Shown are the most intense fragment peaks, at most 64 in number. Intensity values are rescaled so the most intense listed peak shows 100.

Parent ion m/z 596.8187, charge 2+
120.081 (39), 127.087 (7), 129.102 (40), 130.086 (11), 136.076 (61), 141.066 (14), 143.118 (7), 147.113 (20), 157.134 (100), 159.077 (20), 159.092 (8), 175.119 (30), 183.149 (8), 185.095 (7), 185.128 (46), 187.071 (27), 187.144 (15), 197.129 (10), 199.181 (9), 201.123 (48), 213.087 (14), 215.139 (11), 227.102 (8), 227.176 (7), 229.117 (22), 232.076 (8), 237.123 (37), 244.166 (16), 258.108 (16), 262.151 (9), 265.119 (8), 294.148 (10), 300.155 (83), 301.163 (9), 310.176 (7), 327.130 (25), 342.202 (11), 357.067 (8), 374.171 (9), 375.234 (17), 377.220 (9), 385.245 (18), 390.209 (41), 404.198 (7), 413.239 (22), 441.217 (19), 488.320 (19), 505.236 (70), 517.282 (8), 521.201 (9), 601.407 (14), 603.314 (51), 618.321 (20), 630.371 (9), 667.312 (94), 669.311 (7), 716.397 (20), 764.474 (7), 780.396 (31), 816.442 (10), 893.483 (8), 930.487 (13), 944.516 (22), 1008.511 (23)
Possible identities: {"ALDILPEFM[+15.9949]K": 0.99}
Molecular formula: C55H89N11O16S; Theoretical neutral mass: 1191.6209 Da; Backbone bonds with an ion: 7 of 9; Source protein: Vitellogenin domain-containing protein (apobb.1, A0A8C4GX89); Taxon: Dicentrarchus labrax; Precursor neutral mass: 1191.623 Da
Annotated peaks: imm. F (120.081), y1-H2O (129.102), y1-NH3 (130.086), y1 (147.113), a2 (157.134), b2 (185.128), y2 (294.148), b3 (300.155), internal LDI (342.202), internal PEF (374.171), y3-CH4SO (377.220), a4 (385.245), b4 (413.239), y3 (441.217), y5-CH4SO (603.314), y5 (667.312), y6-CH4SO (716.397), y6 (780.396), y7 (893.483), y8 (1008.511)

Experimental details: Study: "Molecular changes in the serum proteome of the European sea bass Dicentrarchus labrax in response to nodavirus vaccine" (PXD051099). Sample source (organism): Dicentrarchus labrax. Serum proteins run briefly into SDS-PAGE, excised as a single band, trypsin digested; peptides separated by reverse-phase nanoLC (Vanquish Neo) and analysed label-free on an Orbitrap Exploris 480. The sample: material: blood serum. Protease: trypsin. Acquisition instrument: Orbitrap Exploris 480.